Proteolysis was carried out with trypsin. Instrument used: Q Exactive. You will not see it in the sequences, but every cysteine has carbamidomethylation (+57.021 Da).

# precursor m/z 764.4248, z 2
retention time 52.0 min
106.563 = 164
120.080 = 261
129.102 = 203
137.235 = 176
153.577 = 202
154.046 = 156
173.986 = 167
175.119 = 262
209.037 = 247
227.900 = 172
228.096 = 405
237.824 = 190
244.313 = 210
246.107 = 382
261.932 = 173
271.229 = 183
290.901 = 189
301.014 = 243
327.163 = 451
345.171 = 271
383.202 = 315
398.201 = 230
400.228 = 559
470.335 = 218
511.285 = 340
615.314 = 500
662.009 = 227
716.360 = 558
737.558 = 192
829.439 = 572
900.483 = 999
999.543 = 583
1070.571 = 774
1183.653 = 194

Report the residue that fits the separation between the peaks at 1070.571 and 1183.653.
Observed 113.082, residue mass 113.084, matched to leucine or isoleucine (L/I).

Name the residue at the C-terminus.
Arginine (R)

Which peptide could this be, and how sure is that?
* SGTVIAVALTSQPQR | 99%

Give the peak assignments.
y1: 175.119
b3-18: 228.096
b3: 246.107
b4-18: 327.163
b4: 345.171
y3-17: 383.202
y3: 400.228
b6-18: 511.285
y5: 615.314
y6: 716.360
y7: 829.439
y8: 900.483
y9: 999.543
y10: 1070.571
y11: 1183.653